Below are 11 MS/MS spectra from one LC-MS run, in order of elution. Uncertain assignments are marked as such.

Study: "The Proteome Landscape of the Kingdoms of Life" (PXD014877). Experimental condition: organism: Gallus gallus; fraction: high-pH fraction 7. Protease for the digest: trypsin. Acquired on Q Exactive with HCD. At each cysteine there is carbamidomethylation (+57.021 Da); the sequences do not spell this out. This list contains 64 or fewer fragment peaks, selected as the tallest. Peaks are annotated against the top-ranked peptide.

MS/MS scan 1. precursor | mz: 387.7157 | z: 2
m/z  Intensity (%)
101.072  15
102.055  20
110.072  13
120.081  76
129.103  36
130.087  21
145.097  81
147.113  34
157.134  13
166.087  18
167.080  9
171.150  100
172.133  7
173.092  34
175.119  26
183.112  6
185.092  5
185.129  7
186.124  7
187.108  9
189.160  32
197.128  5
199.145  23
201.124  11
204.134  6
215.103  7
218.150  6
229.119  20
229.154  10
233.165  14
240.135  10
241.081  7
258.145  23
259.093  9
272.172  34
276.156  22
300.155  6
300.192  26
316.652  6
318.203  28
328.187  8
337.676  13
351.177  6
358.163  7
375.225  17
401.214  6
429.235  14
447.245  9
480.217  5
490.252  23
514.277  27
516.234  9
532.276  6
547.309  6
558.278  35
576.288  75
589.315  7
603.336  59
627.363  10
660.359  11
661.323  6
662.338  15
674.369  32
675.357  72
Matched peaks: none
Suggested sequence: not identified

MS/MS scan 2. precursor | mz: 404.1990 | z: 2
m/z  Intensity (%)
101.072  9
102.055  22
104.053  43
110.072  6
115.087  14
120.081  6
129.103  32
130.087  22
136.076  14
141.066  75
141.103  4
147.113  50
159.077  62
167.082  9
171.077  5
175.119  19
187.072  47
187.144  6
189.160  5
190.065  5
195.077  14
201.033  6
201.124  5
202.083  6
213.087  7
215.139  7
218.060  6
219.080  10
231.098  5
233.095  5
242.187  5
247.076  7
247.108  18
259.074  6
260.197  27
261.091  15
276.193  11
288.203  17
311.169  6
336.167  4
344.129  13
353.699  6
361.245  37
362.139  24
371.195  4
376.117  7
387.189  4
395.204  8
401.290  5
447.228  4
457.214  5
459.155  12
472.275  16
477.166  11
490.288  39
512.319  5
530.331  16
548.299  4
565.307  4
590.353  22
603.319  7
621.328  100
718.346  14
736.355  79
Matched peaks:
147.113,y1 +K
260.197,y2 +L
361.245,y3 +T
490.288,y4 +E
621.328,y5 +M
311.169,y5(2+)
736.355,y6 +D
187.072,b2 +AD
129.103,y1-H2O
130.087,y1-NH3
242.187,y2-H2O
472.275,y4-H2O
603.319,y5-H2O
718.346,y6-H2O
159.077,a2
187.144,internal TL-CO
213.087,internal ET-H2O
215.139,internal TL
219.080,internal DM-CO
231.098,internal ET
233.095,internal ME-CO
247.076,internal DM
261.091,internal ME
344.129,internal MET-H2O
362.139,internal MET
376.117,internal DME
477.166,internal DMET
102.055,immonium E
104.053,immonium M
Suggested sequence: ADMETLK (prob. 0.98)
Theoretical neutral mass: 806.3844 Da; Explained intensity: 66%; Taxon: Gallus gallus

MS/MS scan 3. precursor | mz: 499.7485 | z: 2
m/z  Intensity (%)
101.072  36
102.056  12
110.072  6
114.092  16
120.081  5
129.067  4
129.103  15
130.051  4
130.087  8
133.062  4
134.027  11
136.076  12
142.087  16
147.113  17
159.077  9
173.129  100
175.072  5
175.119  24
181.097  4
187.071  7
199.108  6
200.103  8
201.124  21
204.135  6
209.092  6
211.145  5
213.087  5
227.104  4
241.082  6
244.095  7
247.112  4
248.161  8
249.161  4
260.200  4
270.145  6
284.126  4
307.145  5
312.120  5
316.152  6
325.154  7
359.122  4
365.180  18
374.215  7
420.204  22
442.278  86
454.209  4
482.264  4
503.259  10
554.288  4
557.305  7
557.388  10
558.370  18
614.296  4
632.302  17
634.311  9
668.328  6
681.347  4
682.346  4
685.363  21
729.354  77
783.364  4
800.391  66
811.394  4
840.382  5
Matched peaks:
175.119,y1 +R
374.215,y3 +QA
503.259,y4 +E
632.302,y5 +E
729.354,y6 +P
365.180,y6(2+)
142.087,b1 +[Acetyl]-V
270.145,b2 +Q
614.296,y5-H2O
840.382,y7-NH3
420.204,y7-H2O(2+)
114.092,a1
101.072,immonium Q
102.056,immonium E
Suggested sequence: [Acetyl]-VQPEEQAR (prob. 0.90)
Theoretical neutral mass: 997.4829 Da; Explained intensity: 32%; Taxon: Gallus gallus

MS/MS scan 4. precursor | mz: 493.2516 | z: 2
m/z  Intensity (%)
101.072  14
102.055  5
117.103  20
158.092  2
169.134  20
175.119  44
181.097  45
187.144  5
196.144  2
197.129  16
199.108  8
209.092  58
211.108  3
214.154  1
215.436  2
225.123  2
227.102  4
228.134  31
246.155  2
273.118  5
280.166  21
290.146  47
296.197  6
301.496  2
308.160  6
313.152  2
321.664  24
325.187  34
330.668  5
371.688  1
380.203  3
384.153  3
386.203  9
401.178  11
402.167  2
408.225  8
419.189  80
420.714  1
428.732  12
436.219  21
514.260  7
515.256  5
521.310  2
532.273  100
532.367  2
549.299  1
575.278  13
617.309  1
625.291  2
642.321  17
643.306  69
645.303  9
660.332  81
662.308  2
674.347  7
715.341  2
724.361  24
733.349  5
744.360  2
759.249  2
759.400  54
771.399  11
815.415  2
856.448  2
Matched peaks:
175.119,y1 +R
290.146,y2 +D
419.189,y3 +E
532.273,y4 +I
660.332,y5 +Q
330.668,y5(2+)
759.400,y6 +V
380.203,y6(2+)
856.448,y7 +P
428.732,y7(2+)
227.102,b2 +EP
158.092,y1-NH3
273.118,y2-NH3
401.178,y3-H2O
514.260,y4-H2O
642.321,y5-H2O
643.306,y5-NH3
321.664,y5-H2O(2+)
371.688,y6-NH3(2+)
209.092,b2-H2O
308.160,b3-H2O
436.219,b4-H2O
549.299,b5-H2O
102.055,a1
199.108,a2
169.134,internal PV-CO
197.129,internal PV
228.134,internal VQ
325.187,internal PVQ
101.072,immonium Q
Suggested sequence: EPVQIEDR (prob. 0.99)
Theoretical neutral mass: 984.4876 Da; Explained intensity: 78%; Taxon: Gallus gallus

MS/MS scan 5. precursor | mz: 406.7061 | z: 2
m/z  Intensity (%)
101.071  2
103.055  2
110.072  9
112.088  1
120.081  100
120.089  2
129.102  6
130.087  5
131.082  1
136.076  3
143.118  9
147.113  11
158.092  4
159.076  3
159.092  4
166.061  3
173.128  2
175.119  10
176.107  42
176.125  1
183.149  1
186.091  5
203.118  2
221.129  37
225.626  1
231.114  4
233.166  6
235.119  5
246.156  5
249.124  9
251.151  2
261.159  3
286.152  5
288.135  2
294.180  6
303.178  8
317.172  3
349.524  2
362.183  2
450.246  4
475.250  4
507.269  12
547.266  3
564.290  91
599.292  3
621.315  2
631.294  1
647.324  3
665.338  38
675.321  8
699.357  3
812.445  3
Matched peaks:
175.119,y1 +R
246.156,y2 +A
303.178,y3 +G
450.246,y4 +F
225.626,y4(2+)
507.269,y5 +G
564.290,y6 +G
665.338,y7 +T
249.124,b2 +FT
158.092,y1-NH3
286.152,y3-NH3
547.266,y6-NH3
647.324,y7-H2O
231.114,b2-H2O
288.135,b3-H2O
221.129,a2
131.082,internal TG-CO
159.076,internal TG
112.088,immonium R-NH3
120.081,immonium F
176.125,y1 iso1
Suggested sequence: FTGGFGAR (prob. 0.98)
Theoretical neutral mass: 811.3977 Da; Explained intensity: 68%

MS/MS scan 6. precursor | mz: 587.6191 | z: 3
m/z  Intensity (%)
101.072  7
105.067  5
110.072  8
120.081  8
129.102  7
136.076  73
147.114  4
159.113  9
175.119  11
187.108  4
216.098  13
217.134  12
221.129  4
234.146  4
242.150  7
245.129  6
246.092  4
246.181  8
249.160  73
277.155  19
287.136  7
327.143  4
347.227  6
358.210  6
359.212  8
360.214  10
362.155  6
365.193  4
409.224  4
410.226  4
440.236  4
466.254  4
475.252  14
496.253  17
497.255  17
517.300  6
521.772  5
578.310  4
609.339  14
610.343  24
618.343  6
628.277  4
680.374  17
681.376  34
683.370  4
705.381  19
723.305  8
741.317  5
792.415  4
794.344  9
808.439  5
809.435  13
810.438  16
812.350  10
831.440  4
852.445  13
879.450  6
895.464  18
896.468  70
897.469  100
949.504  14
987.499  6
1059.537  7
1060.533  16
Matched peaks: none
Suggested sequence: unidentified

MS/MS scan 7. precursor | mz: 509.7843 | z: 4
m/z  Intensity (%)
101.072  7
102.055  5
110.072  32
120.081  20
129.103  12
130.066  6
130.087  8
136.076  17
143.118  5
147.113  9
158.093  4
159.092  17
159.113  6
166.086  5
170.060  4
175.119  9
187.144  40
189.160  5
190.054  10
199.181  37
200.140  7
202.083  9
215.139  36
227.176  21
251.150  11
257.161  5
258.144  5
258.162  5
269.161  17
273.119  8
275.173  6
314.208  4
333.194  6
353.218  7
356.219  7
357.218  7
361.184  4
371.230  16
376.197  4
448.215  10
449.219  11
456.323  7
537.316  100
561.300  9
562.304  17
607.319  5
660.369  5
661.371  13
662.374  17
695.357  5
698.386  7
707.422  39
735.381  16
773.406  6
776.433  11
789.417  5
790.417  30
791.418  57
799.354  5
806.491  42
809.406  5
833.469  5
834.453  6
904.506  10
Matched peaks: none
Suggested sequence: not identified

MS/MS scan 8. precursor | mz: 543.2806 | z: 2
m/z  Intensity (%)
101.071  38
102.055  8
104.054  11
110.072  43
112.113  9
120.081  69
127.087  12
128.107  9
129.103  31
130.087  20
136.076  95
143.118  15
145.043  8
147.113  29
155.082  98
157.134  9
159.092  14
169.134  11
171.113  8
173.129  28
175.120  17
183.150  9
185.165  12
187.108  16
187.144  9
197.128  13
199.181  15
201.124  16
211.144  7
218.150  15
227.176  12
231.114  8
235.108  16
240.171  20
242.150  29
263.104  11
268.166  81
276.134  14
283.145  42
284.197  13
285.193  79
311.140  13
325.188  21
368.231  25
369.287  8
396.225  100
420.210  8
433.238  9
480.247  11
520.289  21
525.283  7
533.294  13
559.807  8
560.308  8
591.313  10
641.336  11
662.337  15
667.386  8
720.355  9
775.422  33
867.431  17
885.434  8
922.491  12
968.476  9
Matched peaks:
147.113,y1 +K
218.150,y2 +A
420.210,y4 +SD
533.294,y5 +I
662.337,y6 +E
775.422,y7 +L
922.491,y8 +F
311.140,b2 +YF
129.103,y1-H2O
130.087,y1-NH3
201.124,y2-NH3
283.145,a2
396.225,a3
102.055,immonium E
120.081,immonium F
136.076,immonium Y
Suggested sequence: YFLEISDAK (prob. 0.99)
Theoretical neutral mass: 1084.5441 Da; Explained intensity: 37%; Taxon: Gallus gallus

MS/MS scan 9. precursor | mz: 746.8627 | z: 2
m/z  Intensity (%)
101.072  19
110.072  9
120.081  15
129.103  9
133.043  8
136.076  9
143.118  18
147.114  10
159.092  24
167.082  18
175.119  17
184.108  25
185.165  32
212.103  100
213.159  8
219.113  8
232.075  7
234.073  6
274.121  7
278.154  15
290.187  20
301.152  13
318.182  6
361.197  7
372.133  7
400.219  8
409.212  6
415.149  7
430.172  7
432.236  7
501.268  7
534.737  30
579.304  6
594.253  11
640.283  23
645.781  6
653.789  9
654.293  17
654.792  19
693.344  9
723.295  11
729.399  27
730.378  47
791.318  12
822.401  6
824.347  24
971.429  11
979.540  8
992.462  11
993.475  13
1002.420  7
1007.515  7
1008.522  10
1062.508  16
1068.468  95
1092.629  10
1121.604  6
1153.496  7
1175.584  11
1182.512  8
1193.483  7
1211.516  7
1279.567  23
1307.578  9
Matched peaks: none
Suggested sequence: no confident match

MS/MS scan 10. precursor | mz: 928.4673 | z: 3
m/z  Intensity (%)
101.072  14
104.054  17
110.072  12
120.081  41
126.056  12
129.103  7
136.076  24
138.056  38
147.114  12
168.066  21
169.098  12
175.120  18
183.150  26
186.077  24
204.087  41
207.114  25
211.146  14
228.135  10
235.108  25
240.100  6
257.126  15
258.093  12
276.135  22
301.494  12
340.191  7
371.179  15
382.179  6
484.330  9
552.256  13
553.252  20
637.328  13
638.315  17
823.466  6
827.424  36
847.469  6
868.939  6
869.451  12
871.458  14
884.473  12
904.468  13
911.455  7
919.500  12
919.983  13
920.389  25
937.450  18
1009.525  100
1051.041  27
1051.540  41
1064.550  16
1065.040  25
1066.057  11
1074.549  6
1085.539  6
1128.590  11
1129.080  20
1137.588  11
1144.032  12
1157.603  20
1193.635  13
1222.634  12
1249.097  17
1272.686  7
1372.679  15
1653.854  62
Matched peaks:
147.114,y1 +K
1085.539,y9
868.939,y16(2+)
904.468,y17(2+) +A
1009.525,y19(2+) +PL
1137.588,y21(2+) +QQ
235.108,b2 +AY
382.179,b3 +F
129.103,y1-H2O
1064.550,y20-H2O(2+)
1065.040,y20-NH3(2+)
1128.590,y21-H2O(2+)
1129.080,y21-NH3(2+)
207.114,a2
101.072,immonium Q
104.054,immonium M
110.072,immonium H
120.081,immonium F
136.076,immonium Y
Suggested sequence: AYFQQQPLAGSSHALVHDELLEAMK (prob. 0.90)
Theoretical neutral mass: 2782.3748 Da; Explained intensity: 33%; Taxon: Gallus gallus

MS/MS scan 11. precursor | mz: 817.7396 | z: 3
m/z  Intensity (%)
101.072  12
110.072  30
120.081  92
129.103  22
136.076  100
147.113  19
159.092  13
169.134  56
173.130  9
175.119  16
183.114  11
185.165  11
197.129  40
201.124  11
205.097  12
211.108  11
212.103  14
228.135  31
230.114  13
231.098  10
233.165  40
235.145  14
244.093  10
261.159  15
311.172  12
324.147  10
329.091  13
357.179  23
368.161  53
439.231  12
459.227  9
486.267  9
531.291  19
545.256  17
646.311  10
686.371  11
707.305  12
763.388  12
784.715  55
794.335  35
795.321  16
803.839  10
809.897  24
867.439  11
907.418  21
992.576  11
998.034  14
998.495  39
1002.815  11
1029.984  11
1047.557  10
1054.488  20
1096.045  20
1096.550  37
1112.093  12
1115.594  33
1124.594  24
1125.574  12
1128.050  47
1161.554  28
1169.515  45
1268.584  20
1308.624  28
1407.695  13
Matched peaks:
175.119,y1 +R
531.291,y5
646.311,y6 +D
1029.984,y18(2+)
1128.050,y20(2+) +PV
784.715,y21(3+) +P
197.129,b2 +VP
794.335,y14-H2O(2+)
1096.045,y20-CH4SO(2+)
169.134,a2
101.072,immonium Q
110.072,immonium H
1096.550,y20-CH4SO(2+) iso1
Suggested sequence: VPPVLQVLHCGDETM[Oxidation]LDIGGER (prob. 0.55)